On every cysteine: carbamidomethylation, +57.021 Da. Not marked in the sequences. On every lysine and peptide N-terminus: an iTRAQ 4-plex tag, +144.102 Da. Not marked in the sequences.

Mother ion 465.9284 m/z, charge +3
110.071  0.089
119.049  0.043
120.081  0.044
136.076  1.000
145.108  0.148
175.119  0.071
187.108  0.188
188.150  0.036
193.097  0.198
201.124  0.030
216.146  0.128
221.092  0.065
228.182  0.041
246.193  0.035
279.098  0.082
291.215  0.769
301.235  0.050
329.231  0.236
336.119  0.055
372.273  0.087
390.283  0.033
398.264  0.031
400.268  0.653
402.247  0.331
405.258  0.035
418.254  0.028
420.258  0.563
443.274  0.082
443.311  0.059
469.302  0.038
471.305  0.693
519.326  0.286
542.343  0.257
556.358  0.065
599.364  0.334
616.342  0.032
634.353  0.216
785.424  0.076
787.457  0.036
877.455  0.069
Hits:
#1 ALAAAGYDVEK [99%]
Mods: only the fixed ones
Theoretical neutral mass: 1394.7649 Da
Residues whose order the peaks leave open: none
Marked peaks: 136.076 imm. Y, 291.215 y1, 471.305 b4, 400.268 b3, 420.258 y2, 599.364 b6, 402.247 y2-H2O, 519.326 y3, 542.343 b5, 329.231 b2, 634.353 y4, 193.097 int. GY-CO, 145.108 whole tag, 216.146 b1, 372.273 a3, 279.098 int. YD, 877.455 b8, 221.092 int. GY, 443.311 a4, 336.119 int. GYD, 301.235 a2, 188.150 a1, 616.342 y4-H2O

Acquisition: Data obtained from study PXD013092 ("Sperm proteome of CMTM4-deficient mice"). The sample comes from Mus musculus. Enzyme used for proteolysis: trypsin. The mass spectrometer was Q Exactive.